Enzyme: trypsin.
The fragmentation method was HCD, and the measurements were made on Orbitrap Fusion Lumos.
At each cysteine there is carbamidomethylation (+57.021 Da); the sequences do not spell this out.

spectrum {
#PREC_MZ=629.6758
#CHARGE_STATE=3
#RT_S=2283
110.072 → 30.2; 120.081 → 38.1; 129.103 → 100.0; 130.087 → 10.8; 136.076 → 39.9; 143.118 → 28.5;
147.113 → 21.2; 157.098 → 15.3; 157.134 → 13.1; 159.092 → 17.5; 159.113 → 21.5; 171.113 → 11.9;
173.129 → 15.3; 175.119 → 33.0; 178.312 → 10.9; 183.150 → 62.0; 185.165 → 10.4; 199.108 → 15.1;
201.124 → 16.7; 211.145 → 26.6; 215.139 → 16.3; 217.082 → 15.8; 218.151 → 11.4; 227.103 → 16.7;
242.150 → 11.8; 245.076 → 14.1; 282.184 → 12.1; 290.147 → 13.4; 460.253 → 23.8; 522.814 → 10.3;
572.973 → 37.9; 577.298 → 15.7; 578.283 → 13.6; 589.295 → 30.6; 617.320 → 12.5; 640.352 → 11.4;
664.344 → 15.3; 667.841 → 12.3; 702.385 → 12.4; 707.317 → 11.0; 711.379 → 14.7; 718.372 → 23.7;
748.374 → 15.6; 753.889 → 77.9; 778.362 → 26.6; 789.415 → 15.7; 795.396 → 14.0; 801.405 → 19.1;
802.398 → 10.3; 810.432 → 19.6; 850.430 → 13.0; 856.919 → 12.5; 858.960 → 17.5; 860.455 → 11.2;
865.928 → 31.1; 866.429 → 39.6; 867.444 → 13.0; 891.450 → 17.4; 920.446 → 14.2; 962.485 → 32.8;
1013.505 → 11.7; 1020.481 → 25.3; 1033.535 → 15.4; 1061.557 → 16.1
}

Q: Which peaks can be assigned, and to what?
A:
110.072 imm H
143.118 a2
171.113 b2
175.119 y1
242.150 int AVA
282.184 int PIA
572.973 y16^3
578.283 y4
617.320 y11^2
667.841 y12^2
707.317 y5
718.372 y13^2
753.889 y14^2
778.362 y6
810.432 y15^2
858.960 y16^2
891.450 y7
962.485 y8
1061.557 y9

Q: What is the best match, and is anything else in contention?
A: GIPIATTTAVALAEHHER
Estimated probability: 99%
Other possibilities: nothing close